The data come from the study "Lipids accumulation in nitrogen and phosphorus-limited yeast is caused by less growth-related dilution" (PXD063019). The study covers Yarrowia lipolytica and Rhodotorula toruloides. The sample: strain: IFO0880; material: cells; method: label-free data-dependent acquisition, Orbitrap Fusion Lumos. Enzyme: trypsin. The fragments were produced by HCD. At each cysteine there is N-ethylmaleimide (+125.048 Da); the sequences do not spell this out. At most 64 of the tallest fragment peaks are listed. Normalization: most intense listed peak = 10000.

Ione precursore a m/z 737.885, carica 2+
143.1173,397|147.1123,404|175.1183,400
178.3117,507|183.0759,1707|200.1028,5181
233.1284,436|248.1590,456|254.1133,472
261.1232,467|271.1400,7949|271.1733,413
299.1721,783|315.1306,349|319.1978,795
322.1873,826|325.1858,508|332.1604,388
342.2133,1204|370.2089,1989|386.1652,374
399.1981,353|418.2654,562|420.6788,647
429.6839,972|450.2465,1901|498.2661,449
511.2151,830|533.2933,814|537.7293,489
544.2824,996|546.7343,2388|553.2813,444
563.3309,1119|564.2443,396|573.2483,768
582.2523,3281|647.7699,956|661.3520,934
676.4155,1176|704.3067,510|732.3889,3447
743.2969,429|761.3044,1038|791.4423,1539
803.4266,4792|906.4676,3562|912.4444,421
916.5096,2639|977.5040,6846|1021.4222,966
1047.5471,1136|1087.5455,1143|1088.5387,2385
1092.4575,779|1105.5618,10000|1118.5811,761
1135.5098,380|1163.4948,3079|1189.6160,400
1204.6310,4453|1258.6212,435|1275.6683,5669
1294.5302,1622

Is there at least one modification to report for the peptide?
The answer is no.

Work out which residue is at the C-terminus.
Arginine, R.

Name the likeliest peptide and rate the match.
AQAVQADDLIQFR
Probability correct: 99%

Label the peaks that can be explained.
y1 175.12 | b2-NH3 183.08 | b2 200.10 | b3-NH3 254.11 | b3 271.14 | int. QAV 299.17 | int. QAD 315.13 | y2 322.19 | a4 342.21 | b4 370.21 | y3 450.25 | b5 498.27 | y9-H2O^2 544.28 | y9^2 553.28 | y4 563.33 | y5 676.42 | y6 791.44 | y7 906.47 | b9 912.44 | y8 977.50 | y9-H2O 1087.55 | y9-NH3 1088.54 | y9 1105.56 | y10 1204.63 | y11 1275.67
Probably co-isolated: ADRDESSPYAAMLAAQDVATK (3+, m/z 737.35): y1 147.11 | y2 248.16 | y3 319.20 | y4 418.27 | y5 533.29 | y6 661.35 | y7 732.39 | b7 761.30 | y8 803.43 | y9 916.51 | b9 1021.42 | y10 1047.55 | b10 1092.46 | y11 1118.58 | b11 1163.49 | y12 1189.62 | b12 1294.53